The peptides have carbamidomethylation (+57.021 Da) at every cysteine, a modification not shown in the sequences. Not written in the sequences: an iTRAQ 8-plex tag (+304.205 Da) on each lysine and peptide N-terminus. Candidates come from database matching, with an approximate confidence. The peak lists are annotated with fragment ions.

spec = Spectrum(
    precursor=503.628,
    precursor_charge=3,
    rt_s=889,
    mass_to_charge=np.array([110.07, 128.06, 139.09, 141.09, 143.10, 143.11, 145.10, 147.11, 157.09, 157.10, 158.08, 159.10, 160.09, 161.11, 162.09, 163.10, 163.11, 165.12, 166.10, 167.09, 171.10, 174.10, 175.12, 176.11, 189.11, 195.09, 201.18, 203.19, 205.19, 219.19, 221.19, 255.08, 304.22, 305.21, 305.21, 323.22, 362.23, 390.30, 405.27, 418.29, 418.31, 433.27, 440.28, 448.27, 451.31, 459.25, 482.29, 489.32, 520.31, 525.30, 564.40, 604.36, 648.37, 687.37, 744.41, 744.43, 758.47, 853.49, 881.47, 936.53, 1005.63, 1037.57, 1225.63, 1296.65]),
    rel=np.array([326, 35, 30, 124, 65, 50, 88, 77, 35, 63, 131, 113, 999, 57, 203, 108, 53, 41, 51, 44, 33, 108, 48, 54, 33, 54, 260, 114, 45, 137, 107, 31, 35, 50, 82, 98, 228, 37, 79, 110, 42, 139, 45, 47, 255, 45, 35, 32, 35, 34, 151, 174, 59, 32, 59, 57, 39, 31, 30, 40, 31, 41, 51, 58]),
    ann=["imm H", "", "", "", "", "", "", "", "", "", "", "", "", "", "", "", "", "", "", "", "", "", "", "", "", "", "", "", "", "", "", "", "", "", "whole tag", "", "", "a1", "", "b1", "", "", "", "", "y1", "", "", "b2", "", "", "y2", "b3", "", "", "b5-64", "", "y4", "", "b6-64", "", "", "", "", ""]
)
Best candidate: IADM(+15.99)GHLK
Confidence: firm
Also possible: none found
Mods: oxidation on M4 | Chemical formula: C52[13C]14H113N17[15N]2O18S | Calculated monoisotopic mass: 1507.8642 Da | Intensity explained: 22% | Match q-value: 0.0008 | Order not fixed by the main ion series: G5-H6

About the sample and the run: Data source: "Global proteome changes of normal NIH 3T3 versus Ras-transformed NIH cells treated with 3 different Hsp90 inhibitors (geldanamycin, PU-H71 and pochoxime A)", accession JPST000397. The analysed material came from Mus musculus. Conditions of this sample: material: cultured fibroblast cells; time: 24 h treatment; medium: DMEM with 10% fetal bovine serum; mixed in run: normal NIH-3T3 and Ras-transformed NIH-3T3 cells treated with vehicle (DMSO), geldanamycin, PU-H71 or pochoxime A. The protease here was trypsin. Source instrument: TripleTOF 5600.